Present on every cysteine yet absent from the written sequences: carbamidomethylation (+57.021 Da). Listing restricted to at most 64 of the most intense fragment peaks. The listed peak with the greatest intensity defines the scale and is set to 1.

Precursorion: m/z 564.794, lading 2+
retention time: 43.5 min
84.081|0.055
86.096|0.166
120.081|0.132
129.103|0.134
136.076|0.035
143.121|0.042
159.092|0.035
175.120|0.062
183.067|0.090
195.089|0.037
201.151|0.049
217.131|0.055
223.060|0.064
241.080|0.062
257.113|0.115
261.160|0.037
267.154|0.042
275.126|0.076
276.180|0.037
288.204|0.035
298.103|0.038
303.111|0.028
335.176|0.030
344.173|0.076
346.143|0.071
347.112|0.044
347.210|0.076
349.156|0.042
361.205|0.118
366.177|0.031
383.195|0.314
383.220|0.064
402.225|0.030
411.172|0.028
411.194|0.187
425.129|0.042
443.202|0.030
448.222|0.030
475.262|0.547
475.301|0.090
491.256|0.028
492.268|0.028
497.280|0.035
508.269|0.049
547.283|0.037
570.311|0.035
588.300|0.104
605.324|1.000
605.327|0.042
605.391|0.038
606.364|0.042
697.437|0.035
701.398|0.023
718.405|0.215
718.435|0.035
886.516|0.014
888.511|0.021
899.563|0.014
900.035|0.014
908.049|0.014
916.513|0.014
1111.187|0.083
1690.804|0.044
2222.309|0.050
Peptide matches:
- [-17.0265]-QEGLLPFWR (low)
- [-17.0265]-QEGILPFWR (low)
These differ only by I and L, which have the same mass.
Neutral mass: 1127.573 Da
Peak annotations, taking the likeliest candidate: [(605.324, "y4"), (383.195, "a4"), (718.405, "y5"), (411.194, "b4"), (86.096, "immonium L/I"), (120.081, "immonium F"), (361.205, "y2"), (588.300, "y4-NH3"), (344.173, "y2-NH3"), (175.120, "y1"), (241.080, "b2"), (508.269, "y3"), (298.103, "b3"), (159.092, "immonium W"), (888.511, "y7")]

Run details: Sample from Schistosoma haematobium. Sample conditions: run type: fraction series; strain: Egyptian strain; extract: OFFGEL fraction, trypsin digest; fraction: 10. The proteins had been digested by trypsin. Instrument: TripleTOF 5600.